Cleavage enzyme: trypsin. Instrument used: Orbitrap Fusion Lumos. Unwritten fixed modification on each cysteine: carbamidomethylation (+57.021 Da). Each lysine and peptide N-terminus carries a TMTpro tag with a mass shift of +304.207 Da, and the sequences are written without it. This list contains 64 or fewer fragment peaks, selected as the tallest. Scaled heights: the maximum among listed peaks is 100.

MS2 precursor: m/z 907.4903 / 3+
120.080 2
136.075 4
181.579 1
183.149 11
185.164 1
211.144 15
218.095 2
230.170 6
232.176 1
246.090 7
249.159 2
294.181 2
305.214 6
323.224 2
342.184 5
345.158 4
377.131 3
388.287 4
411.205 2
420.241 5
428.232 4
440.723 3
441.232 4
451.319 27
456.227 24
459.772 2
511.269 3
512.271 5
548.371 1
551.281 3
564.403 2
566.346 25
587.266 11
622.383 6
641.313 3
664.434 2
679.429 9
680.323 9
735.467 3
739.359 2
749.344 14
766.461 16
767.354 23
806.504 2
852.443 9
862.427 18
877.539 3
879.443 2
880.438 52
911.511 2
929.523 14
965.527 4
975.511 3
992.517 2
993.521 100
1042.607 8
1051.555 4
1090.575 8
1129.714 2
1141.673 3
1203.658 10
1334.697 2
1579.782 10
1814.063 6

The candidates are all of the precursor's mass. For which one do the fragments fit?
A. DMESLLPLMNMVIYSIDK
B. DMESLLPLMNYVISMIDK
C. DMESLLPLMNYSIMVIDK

A, sequence DMESLLPLMNMVIYSIDK. In terms of matched b and y ions, the counts are 17 for A, 12 for B and 12 for C.

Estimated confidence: 99%
Peak identities: {"136.075": "immonium Y", "183.149": "LP-CO internal", "211.144": "LP internal", "218.095": "MN-CO internal", "246.090": "MN internal", "305.214": "intact tag", "342.184": "PLM internal", "345.158": "NMV internal", "377.131": "MNM internal", "420.241": "b1", "451.319": "y1", "456.227": "PLMN internal", "551.281": "b2", "566.346": "y2", "587.266": "PLMNM internal", "679.429": "y3", "680.323": "b3", "739.359": "a4", "749.344": "b4-H2O", "766.461": "y4", "767.354": "b4", "852.443": "a5", "862.427": "b5-H2O", "880.438": "b5", "911.511": "y5-H2O", "929.523": "y5", "965.527": "a6", "975.511": "b6-H2O", "993.521": "b6", "1042.607": "y6", "1090.575": "b7", "1141.673": "y7", "1203.658": "b8", "1334.697": "b9", "1579.782": "b11"}